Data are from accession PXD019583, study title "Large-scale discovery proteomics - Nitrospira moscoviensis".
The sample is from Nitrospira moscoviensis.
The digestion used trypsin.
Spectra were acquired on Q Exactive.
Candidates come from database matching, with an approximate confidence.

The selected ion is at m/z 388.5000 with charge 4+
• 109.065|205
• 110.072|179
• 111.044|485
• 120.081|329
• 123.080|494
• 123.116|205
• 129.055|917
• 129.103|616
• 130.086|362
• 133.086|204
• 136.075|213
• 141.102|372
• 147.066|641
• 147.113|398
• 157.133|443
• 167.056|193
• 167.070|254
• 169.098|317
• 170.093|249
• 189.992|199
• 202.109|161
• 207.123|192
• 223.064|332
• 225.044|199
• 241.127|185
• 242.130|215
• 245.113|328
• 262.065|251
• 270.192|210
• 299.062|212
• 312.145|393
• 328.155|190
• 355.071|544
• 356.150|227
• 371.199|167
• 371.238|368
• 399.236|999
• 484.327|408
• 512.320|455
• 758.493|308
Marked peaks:
  129.103 y1-18
  130.086 y1-17
  147.113 y1
  270.192 b2
  371.238 a3
  399.236 b3
  484.327 a4
  512.320 b4
  758.493 y7
First choice: RIELPAIAGRLTLK
Certainty: 0.90
Other possibilities: none
Mods: none | Mass error: +2.6 ppm | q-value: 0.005 | From protein: Outer membrane protein assembly factor BamA (NITMOv2_3540, A0A0K2GH52) | Residues: 54-67 | Observed mass: 1549.971 Da | Stretches of unproven order: R1-I2, P5-I7, A8-L13